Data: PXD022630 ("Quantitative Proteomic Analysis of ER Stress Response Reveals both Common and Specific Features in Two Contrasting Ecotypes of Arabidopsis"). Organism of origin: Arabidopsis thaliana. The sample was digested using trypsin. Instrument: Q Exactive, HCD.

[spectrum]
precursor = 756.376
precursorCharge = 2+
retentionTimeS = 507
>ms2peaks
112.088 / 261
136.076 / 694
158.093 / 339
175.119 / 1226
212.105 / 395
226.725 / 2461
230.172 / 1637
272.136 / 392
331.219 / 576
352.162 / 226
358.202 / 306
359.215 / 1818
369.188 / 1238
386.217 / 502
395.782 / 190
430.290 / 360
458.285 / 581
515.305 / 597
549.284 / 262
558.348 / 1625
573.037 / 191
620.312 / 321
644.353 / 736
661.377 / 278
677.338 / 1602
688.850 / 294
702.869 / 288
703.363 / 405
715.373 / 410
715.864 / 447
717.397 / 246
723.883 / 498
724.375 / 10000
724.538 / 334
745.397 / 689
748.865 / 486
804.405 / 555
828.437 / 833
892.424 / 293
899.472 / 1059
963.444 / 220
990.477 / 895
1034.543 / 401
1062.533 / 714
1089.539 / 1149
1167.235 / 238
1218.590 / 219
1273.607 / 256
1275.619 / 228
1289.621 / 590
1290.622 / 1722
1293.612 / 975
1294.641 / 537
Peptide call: [TMT6plex]-EVGETM[Oxidation]AYPNR (prob. 0.99)
Mods: a TMT 6/10/11-plex tag on the N-terminus and oxidation on M6
Formula: C61[13C]4H103N16[15N]O22S
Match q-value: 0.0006
From protein: Histone deacetylase complex subunit SAP18 (At2g45640, O64644)
Position in protein: 117-127
Observed mass: 1510.737 Da
Stretches of unproven order: P9-N10
Assigned peaks: 112.088 immonium R-NH3, 136.076 immonium Y, 158.093 y1-NH3, 175.119 y1, 230.172 cleaved tag, 272.136 y2-NH3, 331.219 a1, 359.215 b1, 369.188 y3-NH3, 386.217 y3, 430.290 a2, 458.285 b2, 515.305 b3, 549.284 y4, 620.312 y5, 644.353 b4, 703.363 y6-CH4SO, 717.397 a5, 724.375 parent-CH4SO^2, 745.397 b5, 804.405 y7-CH4SO, 828.437 b6-CH4SO, 892.424 b6, 899.472 b7-CH4SO, 963.444 b7, 990.477 y9-CH4SO, 1062.533 b8-CH4SO, 1089.539 y10-CH4SO